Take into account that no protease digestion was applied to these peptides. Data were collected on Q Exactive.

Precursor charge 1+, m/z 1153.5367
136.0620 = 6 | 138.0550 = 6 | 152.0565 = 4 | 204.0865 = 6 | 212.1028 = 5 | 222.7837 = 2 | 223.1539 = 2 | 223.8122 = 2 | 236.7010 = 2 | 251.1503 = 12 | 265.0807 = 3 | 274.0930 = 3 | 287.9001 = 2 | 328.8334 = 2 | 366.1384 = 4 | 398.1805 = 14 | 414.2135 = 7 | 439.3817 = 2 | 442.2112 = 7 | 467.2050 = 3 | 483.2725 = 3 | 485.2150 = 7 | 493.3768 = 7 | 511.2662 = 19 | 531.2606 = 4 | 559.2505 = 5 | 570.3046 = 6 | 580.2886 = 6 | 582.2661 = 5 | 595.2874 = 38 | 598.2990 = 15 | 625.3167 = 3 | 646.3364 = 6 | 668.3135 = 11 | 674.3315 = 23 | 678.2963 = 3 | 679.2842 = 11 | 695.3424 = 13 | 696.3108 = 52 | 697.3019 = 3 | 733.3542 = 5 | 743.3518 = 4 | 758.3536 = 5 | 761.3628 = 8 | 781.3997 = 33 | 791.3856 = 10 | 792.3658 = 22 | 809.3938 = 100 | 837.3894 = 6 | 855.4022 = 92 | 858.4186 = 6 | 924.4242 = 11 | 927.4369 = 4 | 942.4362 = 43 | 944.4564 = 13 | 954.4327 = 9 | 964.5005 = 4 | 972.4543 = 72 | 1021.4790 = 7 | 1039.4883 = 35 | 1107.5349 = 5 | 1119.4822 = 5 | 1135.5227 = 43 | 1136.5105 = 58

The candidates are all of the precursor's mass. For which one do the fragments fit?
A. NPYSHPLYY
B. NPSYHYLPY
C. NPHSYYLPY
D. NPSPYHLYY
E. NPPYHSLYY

Best fit: D
Ion matches (b and y): 6 for A, 5 for B, 4 for C, 10 for D and 6 for E.

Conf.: confident, 99%
Fragment annotation:
m/z 595.29: y4
m/z 758.35: y5
m/z 855.40: y6
m/z 942.44: y7
m/z 1039.49: y8
m/z 212.10: b2
m/z 559.25: b5
m/z 696.31: b6
m/z 809.39: b7
m/z 972.45: b8
m/z 924.42: y7-H2O
m/z 1021.48: y8-H2O
m/z 678.30: b6-H2O
m/z 679.28: b6-NH3
m/z 791.39: b7-H2O
m/z 792.37: b7-NH3
m/z 668.31: a6
m/z 781.40: a7
m/z 944.46: a8
m/z 1135.52: precursor-H2O
m/z 1136.51: precursor-NH3
m/z 223.15: internal-HL-CO
m/z 251.15: internal-HL
m/z 398.18: internal-PYH
m/z 414.21: internal-YHL
m/z 485.22: internal-SPYH
m/z 511.27: internal-PYHL
m/z 582.27: internal-PSPYH
m/z 674.33: internal-PYHLY